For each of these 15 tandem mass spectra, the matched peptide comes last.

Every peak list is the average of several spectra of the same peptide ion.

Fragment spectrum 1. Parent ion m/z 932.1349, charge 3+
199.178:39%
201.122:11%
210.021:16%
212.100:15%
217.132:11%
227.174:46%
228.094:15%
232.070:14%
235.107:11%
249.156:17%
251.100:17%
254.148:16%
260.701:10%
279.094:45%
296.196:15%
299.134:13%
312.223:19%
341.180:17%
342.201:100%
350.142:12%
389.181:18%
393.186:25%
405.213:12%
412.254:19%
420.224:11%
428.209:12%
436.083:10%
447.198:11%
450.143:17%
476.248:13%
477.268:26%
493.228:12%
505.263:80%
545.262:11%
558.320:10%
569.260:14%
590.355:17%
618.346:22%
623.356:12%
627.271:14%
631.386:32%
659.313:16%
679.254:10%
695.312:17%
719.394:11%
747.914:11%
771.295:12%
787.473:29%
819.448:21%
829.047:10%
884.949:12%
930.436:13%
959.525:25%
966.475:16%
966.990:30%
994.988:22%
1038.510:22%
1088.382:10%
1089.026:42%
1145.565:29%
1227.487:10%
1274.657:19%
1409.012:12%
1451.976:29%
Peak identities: y(6) (631.386), y(8) (787.473), y(10) (959.525), y(12) (1274.657), y(18)^2 (966.475), y(19)^2 (994.988), y(20)^2 (1038.510), y(21)^2 (1089.026), y(22)^2 (1145.565), b(2) (227.174), b(3) (342.201), b(4) (505.263), b(5) (618.346), b(6) (719.394), a(2) (199.178), a(4) (477.268), a(5) (590.355), DY-CO internal (251.100), GPV internal (254.148), DY internal (279.094), PVV internal (296.196), SGPV internal (341.180), DYIT internal (493.228), y(18)^2 iso1 (966.990)
Hits:
- LIDYITSGPVVC(+57.02)MAWEGDGVVASARK - fairly confident, 90%
PTMs: carbamidomethylation on C12

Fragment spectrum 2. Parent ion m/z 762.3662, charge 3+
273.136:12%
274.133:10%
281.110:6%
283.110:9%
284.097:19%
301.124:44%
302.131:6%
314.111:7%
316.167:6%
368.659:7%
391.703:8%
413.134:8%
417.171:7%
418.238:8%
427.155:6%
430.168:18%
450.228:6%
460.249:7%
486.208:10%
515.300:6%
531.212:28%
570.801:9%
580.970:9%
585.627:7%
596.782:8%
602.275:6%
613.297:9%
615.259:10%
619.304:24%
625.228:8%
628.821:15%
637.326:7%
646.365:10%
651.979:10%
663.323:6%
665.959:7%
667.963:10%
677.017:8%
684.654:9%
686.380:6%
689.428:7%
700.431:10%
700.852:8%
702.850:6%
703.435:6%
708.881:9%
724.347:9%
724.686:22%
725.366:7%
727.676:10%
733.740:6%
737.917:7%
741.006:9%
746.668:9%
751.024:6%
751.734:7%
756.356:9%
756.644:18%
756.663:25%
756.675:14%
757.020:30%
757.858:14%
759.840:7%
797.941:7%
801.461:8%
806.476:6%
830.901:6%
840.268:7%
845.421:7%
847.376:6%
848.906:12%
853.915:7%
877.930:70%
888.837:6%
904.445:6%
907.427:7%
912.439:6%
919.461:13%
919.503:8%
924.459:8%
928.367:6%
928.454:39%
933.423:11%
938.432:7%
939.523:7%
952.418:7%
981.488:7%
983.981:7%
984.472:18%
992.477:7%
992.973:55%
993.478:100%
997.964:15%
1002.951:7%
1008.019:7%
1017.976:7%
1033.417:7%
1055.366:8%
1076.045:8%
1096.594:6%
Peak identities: y(6) (700.431), y(7) (801.461), y(10)^2 (570.801), y(12)^2 (700.852), y(15)^2 (877.930), y(16)^2 (928.454), y(16)^3 (619.304), y(17)^2 (992.973), y(18)^3 (724.347), b(2) (301.124), b(3) (430.168), b(4) (531.212), y(16)-H2O^2 (919.461), y(17)-H2O^2 (983.981), y(17)-NH3^2 (984.472), b(2)-H2O (283.110), b(2)-NH3 (284.097), b(3)-NH3 (413.134), a(2) (273.136), p-H2O^3 (756.356), p-NH3^3 (756.675), WET internal (417.171), PWAM internal (486.208), PWAME internal (615.259), b(2) iso1 (302.131), y(18)^3 iso1 (724.686), p-NH3^3 iso1 (757.020), y(17)^2 iso1 (993.478)
Hits:
- NWETPWAMEAMHTVALEIR - fairly confident, 90%
PTMs: none

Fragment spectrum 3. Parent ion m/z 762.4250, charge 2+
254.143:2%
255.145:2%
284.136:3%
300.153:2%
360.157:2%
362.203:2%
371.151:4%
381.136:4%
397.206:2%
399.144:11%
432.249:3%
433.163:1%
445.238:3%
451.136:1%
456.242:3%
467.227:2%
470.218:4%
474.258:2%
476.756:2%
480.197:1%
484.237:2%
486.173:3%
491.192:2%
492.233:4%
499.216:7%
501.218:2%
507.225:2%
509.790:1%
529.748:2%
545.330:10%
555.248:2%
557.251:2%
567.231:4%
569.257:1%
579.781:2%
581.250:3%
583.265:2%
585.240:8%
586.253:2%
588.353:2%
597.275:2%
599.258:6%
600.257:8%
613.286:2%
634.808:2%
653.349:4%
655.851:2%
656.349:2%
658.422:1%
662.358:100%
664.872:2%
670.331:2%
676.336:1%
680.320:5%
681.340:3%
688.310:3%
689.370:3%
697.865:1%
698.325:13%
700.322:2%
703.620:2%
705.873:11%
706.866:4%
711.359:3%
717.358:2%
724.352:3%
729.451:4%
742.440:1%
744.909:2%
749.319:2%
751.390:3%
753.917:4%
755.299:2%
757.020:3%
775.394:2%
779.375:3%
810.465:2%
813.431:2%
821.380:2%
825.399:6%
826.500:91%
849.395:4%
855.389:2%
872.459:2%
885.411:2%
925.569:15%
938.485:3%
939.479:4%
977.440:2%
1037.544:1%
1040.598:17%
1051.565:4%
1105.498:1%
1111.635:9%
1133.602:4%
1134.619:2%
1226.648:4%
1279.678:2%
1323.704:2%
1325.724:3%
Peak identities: y(4) (432.249), y(5) (545.330), y(6) (658.422), y(7) (729.451), y(8) (826.500), y(9) (925.569), y(10) (1040.598), y(11) (1111.635), y(12) (1226.648), y(13) (1323.704), y(13)^2 (662.358), y(14)^2 (705.873), b(5) (484.237), b(6) (599.258), b(7) (698.325), y(13)-H2O^2 (653.349), b(6)-H2O (581.250), b(7)-H2O (680.320), a(5) (456.242), a(7) (670.331), SPDA internal (371.151), PDAD internal (399.144)
Hits:
- LSPDADVPAILSGLR - confident, 99%
PTMs: none

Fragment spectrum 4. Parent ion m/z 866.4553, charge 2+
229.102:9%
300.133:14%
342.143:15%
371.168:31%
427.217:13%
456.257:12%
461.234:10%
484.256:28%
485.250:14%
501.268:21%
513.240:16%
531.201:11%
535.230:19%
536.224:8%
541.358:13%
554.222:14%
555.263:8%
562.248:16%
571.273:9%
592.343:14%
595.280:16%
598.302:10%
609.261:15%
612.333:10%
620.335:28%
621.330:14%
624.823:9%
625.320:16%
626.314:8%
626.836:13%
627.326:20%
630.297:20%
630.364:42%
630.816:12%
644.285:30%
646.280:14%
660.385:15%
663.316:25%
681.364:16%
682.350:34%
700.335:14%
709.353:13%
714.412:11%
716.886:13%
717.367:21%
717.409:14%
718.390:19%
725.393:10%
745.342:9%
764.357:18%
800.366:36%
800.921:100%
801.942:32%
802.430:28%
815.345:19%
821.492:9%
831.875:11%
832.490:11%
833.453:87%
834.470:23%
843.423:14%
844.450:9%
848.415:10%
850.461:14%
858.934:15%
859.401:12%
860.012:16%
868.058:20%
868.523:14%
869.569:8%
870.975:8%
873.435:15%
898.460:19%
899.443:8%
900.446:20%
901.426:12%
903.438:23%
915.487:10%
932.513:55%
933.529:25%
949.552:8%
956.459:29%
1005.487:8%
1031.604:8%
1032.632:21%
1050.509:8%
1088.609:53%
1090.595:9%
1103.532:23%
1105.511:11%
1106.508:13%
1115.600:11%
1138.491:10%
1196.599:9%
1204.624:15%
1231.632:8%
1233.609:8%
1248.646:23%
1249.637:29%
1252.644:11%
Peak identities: y(5) (501.268), y(8) (833.453), y(9) (932.513), y(10) (1031.604), y(11) (1088.609), y(12) (1248.646), y(12)^2 (624.823), y(13)^2 (681.364), y(14)^2 (716.886), y(16)^2 (800.921), b(2) (229.102), b(3) (300.133), b(4) (371.168), b(5) (484.256), b(6) (644.285), b(8) (800.366), b(9) (899.443), b(10) (956.459), b(11) (1103.532), b(12) (1231.632), y(6)-NH3 (612.333), y(9)-NH3 (915.487), a(5) (456.257), PAALC(+57.02) internal (513.240), y(8) iso1 (834.470), y(9) iso1 (933.529), y(12) iso1 (1249.637)
Hits:
- MPAALC(+57.02)GVVGFKPTAGR - confident, 99%
PTMs: carbamidomethylation on C6

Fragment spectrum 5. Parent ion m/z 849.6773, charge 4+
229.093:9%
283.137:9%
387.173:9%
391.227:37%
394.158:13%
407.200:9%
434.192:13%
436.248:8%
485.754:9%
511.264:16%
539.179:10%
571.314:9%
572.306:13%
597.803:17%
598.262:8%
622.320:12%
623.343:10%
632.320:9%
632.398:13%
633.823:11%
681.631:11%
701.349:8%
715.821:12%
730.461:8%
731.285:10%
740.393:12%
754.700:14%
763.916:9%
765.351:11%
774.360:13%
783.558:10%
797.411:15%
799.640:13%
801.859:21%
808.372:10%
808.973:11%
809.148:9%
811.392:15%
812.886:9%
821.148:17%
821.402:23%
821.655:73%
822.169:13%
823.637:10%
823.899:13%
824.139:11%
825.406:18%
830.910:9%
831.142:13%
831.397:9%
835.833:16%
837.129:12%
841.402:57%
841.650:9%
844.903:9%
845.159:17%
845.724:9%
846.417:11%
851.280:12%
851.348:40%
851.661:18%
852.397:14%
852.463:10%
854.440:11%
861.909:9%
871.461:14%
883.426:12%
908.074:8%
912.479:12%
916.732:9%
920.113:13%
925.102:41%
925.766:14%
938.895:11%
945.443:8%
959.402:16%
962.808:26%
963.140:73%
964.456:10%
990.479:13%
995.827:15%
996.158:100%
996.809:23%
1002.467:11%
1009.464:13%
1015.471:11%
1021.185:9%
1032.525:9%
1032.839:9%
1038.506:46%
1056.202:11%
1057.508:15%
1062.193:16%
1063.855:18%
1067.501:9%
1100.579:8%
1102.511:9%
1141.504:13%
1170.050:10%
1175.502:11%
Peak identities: y(3) (391.227), y(5) (632.398), y(10)^2 (632.320), y(13)^2 (821.402), y(16)^2 (1009.464), y(19)^2 (1170.050), y(23)^3 (925.102), y(24)^3 (962.808), y(25)^3 (995.827), y(26)^3 (1038.506), y(27)^3 (1062.193), y(28)^4 (821.148), b(3) (283.137), b(6) (623.343), b(11)^2 (597.803), b(20)^3 (754.700), b(26)^3 (1002.467), y(13)-NH3^2 (812.886), y(17)-NH3^2 (1057.508), b(4)-NH3 (394.158), p-H2O^4 (845.159), y(24)^3 iso1 (963.140)
Hits:
- NPAQVIYLSAHALESC(+57.02)LQHENC(+57.02)VEIKPFK - fairly confident, 90%
PTMs: carbamidomethylation on C16 and carbamidomethylation on C22

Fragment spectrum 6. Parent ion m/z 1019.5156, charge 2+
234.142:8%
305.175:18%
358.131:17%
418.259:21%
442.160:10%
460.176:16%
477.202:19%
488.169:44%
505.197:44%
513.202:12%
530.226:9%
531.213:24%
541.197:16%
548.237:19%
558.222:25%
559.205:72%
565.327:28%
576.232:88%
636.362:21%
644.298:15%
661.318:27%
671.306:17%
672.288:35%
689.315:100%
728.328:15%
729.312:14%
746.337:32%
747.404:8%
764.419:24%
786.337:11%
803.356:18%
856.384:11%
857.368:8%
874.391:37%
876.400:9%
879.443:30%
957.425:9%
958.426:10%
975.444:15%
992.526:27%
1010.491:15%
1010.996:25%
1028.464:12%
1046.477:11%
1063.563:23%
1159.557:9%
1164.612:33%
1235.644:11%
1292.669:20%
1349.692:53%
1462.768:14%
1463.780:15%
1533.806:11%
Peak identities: y(2) (234.142), y(3) (305.175), y(4) (418.259), y(5) (565.327), y(6) (636.362), y(7) (764.419), y(8) (879.443), y(9) (992.526), y(10) (1063.563), y(11) (1164.612), y(12) (1235.644), y(13) (1292.669), y(14) (1349.692), y(15) (1462.768), y(16) (1533.806), b(4) (358.131), b(5) (505.197), b(6) (576.232), b(7) (689.315), b(8) (746.337), b(9) (803.356), b(10) (874.391), b(11) (975.444), b(12) (1046.477), b(13) (1159.557), b(5)-NH3 (488.169), b(6)-H2O (558.222), b(6)-NH3 (559.205), b(7)-H2O (671.306), b(7)-NH3 (672.288), b(8)-H2O (728.328), b(8)-NH3 (729.312), b(9)-NH3 (786.337), b(10)-H2O (856.384), b(10)-NH3 (857.368), b(11)-H2O (957.425), b(12)-H2O (1028.464), a(5) (477.202), a(6) (548.237), a(7) (661.318), p-H2O^2 (1010.491), p-NH3^2 (1010.996), b(11)-H2O iso1 (958.426), y(15) iso1 (1463.780)
Hits:
- N(+0.98)GANFALGGATALDQAFLASK - fairly confident, 95%
PTMs: deamidation on N1

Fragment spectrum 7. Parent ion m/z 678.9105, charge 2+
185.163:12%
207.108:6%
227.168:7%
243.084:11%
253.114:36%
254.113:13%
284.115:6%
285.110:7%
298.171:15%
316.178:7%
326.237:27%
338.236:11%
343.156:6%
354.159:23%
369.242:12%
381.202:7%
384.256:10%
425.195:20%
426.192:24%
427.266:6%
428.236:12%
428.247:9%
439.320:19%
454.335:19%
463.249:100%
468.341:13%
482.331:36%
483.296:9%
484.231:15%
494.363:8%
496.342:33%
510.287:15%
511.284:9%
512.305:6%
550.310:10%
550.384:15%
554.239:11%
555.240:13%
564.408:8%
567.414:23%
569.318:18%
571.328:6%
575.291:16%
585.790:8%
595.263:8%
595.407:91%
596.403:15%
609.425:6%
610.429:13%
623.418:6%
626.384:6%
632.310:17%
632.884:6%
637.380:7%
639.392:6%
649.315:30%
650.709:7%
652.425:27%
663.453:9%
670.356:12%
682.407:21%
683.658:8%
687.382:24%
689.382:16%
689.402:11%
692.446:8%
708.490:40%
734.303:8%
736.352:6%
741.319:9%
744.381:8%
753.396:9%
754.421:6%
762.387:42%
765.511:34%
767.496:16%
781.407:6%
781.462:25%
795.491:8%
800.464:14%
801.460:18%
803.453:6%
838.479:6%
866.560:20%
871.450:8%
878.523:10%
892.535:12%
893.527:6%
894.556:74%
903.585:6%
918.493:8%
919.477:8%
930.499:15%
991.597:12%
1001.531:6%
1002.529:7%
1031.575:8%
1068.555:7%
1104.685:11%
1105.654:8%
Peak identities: y(2) (253.114), y(4) (463.249), y(6) (649.315), y(7) (762.387), y(10) (1031.575), b(3) (326.237), b(4) (439.320), b(5) (496.342), b(6) (595.407), b(7) (708.490), b(8) (765.511), b(9) (894.556), b(10) (991.597), b(11) (1104.685), y(7)-H2O (744.381), a(2) (185.163), a(5) (468.341), a(6) (567.414), a(9) (866.560), GEP internal (284.115), PLS internal (298.171), y(2) iso1 (254.113), b(6) iso1 (596.403)
Hits:
- LVLLGVIGEPLSF - confident, 99%
PTMs: none
Protein match: Probable cinnamyl alcohol dehydrogenase (CAD, O24562)
Species: Zea mays

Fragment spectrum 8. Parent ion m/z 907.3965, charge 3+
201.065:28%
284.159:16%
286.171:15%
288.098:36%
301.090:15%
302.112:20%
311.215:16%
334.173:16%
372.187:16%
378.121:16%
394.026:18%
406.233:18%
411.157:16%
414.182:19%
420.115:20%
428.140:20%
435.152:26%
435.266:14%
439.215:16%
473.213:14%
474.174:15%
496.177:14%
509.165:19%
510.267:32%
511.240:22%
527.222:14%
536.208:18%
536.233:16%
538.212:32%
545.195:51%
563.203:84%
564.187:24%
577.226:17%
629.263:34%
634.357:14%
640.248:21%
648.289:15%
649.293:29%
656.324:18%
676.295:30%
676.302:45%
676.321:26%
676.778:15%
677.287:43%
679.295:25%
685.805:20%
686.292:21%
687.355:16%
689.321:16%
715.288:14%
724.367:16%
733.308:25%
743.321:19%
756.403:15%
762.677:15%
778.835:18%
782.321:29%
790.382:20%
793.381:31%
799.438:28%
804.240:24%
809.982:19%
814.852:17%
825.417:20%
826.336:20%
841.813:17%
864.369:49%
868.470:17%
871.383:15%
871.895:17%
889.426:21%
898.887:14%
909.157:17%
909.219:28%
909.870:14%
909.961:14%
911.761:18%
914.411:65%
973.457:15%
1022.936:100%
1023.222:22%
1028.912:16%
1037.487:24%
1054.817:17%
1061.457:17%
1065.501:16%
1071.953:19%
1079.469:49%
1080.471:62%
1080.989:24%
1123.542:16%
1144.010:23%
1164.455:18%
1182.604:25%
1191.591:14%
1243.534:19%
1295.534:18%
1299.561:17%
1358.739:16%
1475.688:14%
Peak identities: y(3) (435.266), y(10) (1299.561), y(11)^2 (685.805), y(13)^2 (778.835), y(16)^2 (914.411), y(18)^2 (1022.936), y(19)^2 (1079.469), b(4) (435.152), b(5) (563.203), b(6) (676.295), b(7) (733.308), y(11)-NH3^2 (677.287), b(2)-H2O (201.065), b(3)-H2O (288.098), b(5)-H2O (545.195), a(6) (648.289)
Hits:
- MSSEQIGC(+57.02)SLADAASSC(+57.02)EYTHFLR - fairly confident, 90%
PTMs: carbamidomethylation on C8 and carbamidomethylation on C17

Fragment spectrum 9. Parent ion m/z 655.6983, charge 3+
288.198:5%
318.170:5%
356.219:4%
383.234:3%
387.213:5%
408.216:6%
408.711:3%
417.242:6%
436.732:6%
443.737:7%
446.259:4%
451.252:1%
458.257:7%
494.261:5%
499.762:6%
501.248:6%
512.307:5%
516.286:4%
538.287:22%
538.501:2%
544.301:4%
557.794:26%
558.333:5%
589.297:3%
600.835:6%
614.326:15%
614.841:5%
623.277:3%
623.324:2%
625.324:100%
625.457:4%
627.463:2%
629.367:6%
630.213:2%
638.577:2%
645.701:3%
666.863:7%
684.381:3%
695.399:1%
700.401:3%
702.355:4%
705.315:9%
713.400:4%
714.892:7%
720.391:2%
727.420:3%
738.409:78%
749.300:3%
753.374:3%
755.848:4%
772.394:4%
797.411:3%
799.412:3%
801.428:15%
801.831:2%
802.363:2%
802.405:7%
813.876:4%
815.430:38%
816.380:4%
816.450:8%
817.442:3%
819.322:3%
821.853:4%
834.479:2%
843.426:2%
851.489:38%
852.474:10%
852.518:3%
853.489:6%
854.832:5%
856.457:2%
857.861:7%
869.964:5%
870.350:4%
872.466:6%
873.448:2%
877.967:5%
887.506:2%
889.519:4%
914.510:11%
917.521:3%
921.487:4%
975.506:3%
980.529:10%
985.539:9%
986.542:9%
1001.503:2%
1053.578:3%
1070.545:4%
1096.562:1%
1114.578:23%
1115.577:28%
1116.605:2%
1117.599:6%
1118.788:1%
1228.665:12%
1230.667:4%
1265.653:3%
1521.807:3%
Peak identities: y(2) (288.198), y(3) (451.252), y(4) (538.287), y(5) (625.324), y(6) (738.409), y(7) (851.489), y(8) (980.529), y(11) (1265.653), y(16)^2 (877.967), b(5) (558.333), b(6) (629.367), b(7) (700.401), b(8) (815.430), b(8)^2 (408.216), b(9) (914.510), b(10) (985.539), b(11) (1114.578), b(11)^2 (557.794), b(12)^2 (614.326), y(6)-H2O (720.391), y(7)-NH3 (834.479), y(7)-H2O^2 (417.242), b(8)-H2O (797.411), b(11)-H2O (1096.562), ELL internal (356.219), PPHLA internal (516.286), b(8)^2 iso1 (408.711), b(10) iso1 (986.542), b(11) iso1 (1115.577)
Hits:
- LPPHLAADVAELLSSYLR - confident, 99%
PTMs: none

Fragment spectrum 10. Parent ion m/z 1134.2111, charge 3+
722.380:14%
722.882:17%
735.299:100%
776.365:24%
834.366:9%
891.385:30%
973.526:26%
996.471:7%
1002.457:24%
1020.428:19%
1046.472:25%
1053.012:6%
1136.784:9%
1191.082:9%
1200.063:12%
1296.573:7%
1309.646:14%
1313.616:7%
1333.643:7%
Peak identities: y(6) (735.299), y(7) (834.366), y(8) (891.385), y(9) (1020.428), y(11) (1296.573), y(19)^2 (1046.472), y(22)^2 (1200.063), b(8) (776.365), b(10) (1002.457), b(13) (1309.646)
Hits:
- NIGFVGGMPEPPLPPDASNTLYIEGVPSDC(+57.02)TR - fairly confident, 90%
PTMs: carbamidomethylation on C30

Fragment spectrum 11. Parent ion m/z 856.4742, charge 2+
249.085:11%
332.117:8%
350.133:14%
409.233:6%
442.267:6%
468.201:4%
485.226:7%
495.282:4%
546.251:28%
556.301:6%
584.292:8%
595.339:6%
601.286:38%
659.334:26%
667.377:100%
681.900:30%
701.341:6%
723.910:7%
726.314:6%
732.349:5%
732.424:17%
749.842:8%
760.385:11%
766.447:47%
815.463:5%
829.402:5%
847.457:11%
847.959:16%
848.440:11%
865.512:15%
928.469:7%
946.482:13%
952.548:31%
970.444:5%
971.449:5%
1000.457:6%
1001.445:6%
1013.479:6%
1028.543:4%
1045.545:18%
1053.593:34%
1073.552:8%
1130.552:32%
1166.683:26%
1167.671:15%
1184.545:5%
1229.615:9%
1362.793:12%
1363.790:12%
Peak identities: y(4) (442.267), y(7) (667.377), y(8) (766.447), y(9) (865.512), y(10) (952.548), y(11) (1053.593), y(12) (1166.683), y(14) (1362.793), y(14)^2 (681.900), y(15)^2 (732.424), b(2) (249.085), b(3) (350.133), b(5) (546.251), b(6) (659.334), b(7) (760.385), b(9) (946.482), b(10) (1045.545), y(15)-NH3^2 (723.910), b(3)-H2O (332.117), b(6)-CH4SO (595.339), b(8)-H2O (829.402), b(9)-H2O (928.469), p-H2O^2 (847.457), p-NH3^2 (847.959), y(12) iso1 (1167.671), y(14) iso1 (1363.790)
Hits:
- M(+15.99)TTPVLTSVVPGAGPLR - confident, 99%
PTMs: oxidation on M1

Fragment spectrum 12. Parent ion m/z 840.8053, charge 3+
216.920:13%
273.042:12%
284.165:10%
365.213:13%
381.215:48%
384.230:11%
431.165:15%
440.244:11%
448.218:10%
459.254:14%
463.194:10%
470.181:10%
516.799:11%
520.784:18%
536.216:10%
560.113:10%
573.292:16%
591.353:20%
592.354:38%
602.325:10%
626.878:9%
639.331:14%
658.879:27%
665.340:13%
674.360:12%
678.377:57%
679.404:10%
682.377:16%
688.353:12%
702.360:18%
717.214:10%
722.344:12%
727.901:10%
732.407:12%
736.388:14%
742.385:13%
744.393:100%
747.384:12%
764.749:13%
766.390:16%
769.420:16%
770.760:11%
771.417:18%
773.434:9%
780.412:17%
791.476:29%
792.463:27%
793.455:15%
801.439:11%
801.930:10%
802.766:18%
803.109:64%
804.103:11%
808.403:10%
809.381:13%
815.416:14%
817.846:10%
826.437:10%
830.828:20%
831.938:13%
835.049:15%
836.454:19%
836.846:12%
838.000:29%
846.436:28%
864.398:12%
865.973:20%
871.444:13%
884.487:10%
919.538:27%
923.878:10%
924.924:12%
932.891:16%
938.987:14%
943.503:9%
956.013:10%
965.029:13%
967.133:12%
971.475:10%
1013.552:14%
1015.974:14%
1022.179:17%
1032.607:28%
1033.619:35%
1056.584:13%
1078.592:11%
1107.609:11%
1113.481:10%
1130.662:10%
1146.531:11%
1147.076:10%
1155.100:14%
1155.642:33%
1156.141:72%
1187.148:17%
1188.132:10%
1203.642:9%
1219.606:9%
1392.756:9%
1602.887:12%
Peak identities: y(2) (284.165), y(3) (381.215), y(5) (591.353), y(6) (678.377), y(7) (791.476), y(8) (919.538), y(9) (1032.607), y(9)^2 (516.799), y(15)^2 (838.000), y(19)^2 (1078.592), y(21)^2 (1155.642), y(21)^3 (770.760), y(22)^3 (803.109), b(4) (365.213), b(8) (846.436), b(9) (943.503), b(10) (1056.584), b(11) (1203.642), y(7)-H2O (773.434), y(14)-H2O^2 (780.412), y(21)-NH3^2 (1147.076), PTWPIF internal (742.385), y(9) iso1 (1033.619), y(21)^2 iso1 (1156.141)
Hits:
- LPPGPPTWPIFGN(+0.98)LLQLSPLPHK - confident, 98%
PTMs: deamidation on N13

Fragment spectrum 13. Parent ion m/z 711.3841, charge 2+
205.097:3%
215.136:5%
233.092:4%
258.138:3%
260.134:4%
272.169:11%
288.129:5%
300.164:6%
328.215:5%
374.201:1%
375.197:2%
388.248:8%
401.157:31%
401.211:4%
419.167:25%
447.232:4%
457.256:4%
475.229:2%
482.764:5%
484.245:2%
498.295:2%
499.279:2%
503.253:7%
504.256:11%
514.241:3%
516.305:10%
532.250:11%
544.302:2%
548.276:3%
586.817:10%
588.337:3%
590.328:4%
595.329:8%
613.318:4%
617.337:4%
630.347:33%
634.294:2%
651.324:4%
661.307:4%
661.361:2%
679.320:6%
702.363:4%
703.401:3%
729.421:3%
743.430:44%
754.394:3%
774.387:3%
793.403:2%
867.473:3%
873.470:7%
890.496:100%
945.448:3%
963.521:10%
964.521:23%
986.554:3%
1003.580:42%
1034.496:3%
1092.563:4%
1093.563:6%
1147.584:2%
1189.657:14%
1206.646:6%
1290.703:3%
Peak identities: y(3) (388.248), y(4) (516.305), y(5) (630.347), y(6) (743.430), y(7) (890.496), y(8) (1003.580), y(9) (1189.657), y(9)^2 (595.329), y(10) (1290.703), b(2) (233.092), b(3) (419.167), b(4) (532.250), b(5) (679.320), b(8) (1034.496), b(9) (1147.584), y(2)-NH3 (258.138), y(4)-H2O (498.295), y(4)-NH3 (499.279), y(5)-NH3 (613.318), y(7)-NH3 (873.470), y(8)-NH3 (986.554), y(9)-NH3^2 (586.817), b(3)-H2O (401.157), b(4)-H2O (514.241), b(5)-H2O (661.307), b(6)-H2O (774.387), a(2) (205.097), a(4) (504.256), a(5) (651.324), p-H2O^2 (702.363), TW-CO internal (260.134), WI-CO internal (272.169), TW internal (288.129), WI internal (300.164), FLN internal (375.197), TWI internal (401.211), WIF internal (447.232), NQIQ internal (484.245), FLNQ internal (503.253), TWIF internal (548.276)
Hits:
- MTWIFLNQIQK - confident, 99%
PTMs: none

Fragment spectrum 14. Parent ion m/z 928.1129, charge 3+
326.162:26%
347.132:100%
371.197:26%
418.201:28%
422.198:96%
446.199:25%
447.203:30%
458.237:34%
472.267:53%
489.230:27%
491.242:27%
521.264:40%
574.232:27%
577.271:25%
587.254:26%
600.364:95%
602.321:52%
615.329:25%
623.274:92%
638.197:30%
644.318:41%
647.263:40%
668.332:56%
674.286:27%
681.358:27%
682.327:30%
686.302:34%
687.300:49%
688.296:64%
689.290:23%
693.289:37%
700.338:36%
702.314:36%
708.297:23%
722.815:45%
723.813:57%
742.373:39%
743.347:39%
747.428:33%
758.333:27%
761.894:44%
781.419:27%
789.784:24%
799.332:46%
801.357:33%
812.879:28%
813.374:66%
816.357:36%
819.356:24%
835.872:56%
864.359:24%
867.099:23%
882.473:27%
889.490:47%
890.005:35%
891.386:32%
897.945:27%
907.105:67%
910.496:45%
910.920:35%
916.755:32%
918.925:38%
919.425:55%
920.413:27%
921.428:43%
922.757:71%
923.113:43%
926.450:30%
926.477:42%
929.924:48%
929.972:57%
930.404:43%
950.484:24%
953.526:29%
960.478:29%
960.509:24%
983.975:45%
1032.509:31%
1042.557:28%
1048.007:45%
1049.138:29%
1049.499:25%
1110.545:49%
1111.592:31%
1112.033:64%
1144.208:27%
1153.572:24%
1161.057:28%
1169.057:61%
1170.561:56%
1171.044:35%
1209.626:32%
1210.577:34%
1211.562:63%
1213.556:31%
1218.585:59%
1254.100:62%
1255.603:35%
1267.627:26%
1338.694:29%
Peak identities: y(4) (472.267), y(5) (600.364), y(6) (747.428), y(7) (910.496), y(10) (1267.627), y(11) (1338.694), y(17)^2 (983.975), y(18)^2 (1048.007), y(19)^2 (1112.033), y(20)^2 (1169.057), y(21)^2 (1218.585), y(22)^2 (1254.100), b(3) (347.132), b(4) (446.199), b(6) (688.296), b(7) (816.357), y(16)-NH3^2 (918.925), b(7)-NH3 (799.332), a(4) (418.201), PID internal (326.162), b(6) iso1 (689.290), y(16)-NH3^2 iso1 (919.425)
Hits:
- M(+15.99)QAVNQQLDEAEAAIDEYFKPIDK - confident, 99%
PTMs: oxidation on M1

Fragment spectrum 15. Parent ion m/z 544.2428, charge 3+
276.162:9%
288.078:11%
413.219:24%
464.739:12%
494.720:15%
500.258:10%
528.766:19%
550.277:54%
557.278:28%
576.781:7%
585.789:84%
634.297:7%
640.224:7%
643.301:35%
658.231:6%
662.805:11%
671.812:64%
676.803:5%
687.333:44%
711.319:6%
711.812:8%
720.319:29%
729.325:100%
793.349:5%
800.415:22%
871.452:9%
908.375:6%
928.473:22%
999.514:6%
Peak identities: y(2) (276.162), y(3) (413.219), y(4) (550.277), y(5) (687.333), y(6) (800.415), y(7) (871.452), y(8) (928.473), y(8)^2 (464.739), y(9) (999.514), y(9)^2 (500.258), y(10)^2 (528.766), y(11)^2 (557.278), y(12)^2 (585.789), y(13)^2 (643.301), y(14)^2 (671.812), y(15)^2 (729.325), y(12)-H2O^2 (576.781), y(13)-H2O^2 (634.297), y(14)-H2O^2 (662.805), y(15)-H2O^2 (720.319), DGD internal (288.078)
Hits:
- (+42.01)-MDGDGGGAGALHHHTR - confident, 99%
PTMs: acetylation on the N-terminus

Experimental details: The sample was prepared from Zea mays. Precursors were fragmented using CID.